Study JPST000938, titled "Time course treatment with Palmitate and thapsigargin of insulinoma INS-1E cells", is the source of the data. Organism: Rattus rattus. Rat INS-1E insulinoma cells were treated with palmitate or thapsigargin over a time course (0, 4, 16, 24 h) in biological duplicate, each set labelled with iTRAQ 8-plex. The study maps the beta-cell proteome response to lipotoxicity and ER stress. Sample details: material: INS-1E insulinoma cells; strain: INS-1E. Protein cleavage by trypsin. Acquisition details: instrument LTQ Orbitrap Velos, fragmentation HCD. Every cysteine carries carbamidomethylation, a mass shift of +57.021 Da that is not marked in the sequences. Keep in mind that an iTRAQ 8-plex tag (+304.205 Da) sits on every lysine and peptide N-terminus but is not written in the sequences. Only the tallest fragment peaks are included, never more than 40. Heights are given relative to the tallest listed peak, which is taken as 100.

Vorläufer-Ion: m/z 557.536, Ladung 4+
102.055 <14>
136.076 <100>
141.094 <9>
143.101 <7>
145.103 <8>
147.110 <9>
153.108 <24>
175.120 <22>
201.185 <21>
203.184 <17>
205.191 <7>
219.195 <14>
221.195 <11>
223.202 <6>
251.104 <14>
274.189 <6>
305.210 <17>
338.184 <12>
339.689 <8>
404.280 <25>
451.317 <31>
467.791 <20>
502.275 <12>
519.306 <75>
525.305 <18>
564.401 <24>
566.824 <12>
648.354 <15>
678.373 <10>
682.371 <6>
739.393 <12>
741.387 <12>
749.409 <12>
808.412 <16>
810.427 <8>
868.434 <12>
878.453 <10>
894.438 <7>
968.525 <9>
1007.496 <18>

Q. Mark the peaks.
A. y1 175.120 | y2 274.189 | y4 502.275 | y5^2+ 467.791 | y6^2+ 525.305 | b1 404.280 | b2 519.306 | b3 682.371 | b4 739.393 | b5 868.434 | E immonium 102.055 | Y immonium 136.076 | cleaved tag 305.210

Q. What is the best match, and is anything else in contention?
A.
1) VDYGEYM[Oxidation]DKNNVR (99%)